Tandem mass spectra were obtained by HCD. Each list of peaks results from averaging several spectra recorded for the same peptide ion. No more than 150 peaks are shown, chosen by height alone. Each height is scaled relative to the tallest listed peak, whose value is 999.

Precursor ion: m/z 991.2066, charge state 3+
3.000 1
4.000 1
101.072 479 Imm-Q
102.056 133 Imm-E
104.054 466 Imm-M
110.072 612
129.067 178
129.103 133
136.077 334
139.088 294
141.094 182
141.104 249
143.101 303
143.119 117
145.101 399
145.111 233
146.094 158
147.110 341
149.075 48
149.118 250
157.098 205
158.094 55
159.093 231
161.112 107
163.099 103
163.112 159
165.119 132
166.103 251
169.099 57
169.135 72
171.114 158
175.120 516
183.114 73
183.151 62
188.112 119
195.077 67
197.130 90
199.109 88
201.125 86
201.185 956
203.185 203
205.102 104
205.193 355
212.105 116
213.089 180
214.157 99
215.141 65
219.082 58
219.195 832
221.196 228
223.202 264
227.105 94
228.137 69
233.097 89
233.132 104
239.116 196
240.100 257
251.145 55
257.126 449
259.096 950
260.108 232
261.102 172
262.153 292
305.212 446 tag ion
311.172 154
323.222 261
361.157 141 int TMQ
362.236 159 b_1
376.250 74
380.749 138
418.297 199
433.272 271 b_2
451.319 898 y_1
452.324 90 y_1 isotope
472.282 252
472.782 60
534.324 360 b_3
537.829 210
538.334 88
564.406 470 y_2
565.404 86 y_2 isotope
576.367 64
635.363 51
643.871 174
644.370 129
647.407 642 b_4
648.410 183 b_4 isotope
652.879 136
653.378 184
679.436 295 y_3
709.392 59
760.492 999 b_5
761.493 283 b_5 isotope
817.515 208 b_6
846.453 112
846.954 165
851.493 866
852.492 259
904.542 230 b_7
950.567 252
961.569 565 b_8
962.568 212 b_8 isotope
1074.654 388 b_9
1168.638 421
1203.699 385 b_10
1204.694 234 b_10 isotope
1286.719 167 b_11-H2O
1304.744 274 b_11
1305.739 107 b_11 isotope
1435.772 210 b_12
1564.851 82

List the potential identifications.
[iTRAQ8plex]-GATLIGSGIETMQQISMVGNDLK[iTRAQ8plex] [99%]

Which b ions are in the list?
b1, b2, b3, b4, b5, b6, b7, b8, b9, b10, b11 and b12.